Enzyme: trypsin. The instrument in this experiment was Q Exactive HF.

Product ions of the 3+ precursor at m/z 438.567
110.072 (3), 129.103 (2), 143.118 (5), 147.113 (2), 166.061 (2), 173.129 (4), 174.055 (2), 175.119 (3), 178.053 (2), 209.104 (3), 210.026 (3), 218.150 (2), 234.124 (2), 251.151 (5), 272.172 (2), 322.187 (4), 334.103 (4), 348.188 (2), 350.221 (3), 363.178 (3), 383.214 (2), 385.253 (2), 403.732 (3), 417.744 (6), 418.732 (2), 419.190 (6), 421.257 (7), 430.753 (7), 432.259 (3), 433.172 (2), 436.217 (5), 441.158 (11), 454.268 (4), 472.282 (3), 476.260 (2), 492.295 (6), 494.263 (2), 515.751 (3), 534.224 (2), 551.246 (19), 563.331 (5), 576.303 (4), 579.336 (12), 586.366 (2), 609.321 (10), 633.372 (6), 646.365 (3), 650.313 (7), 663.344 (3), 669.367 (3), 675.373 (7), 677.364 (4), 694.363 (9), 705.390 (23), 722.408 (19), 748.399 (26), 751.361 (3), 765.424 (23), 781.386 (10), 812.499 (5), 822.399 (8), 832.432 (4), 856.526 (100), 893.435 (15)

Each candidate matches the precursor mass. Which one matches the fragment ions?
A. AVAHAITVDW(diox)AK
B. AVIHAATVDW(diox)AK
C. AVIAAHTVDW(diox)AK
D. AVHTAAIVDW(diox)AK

Answer: B
How many b and y ions does each candidate match? 7 for A, 12 for B, 8 for C and 5 for D.

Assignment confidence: 90%
Peak identities:
110.072	H immonium
129.103	y1-18
143.118	a2
147.113	y1
218.150	y2
322.187	internal IHA
350.221	internal VIH
419.190	y3-17
421.257	b4
433.172	internal VDW(diox)
436.217	y3
492.295	b5
515.751	y9(2+)
534.224	y4-17
551.246	y4
563.331	b6
646.365	b7-18
650.313	y5
751.361	y6
822.399	y7
893.435	y8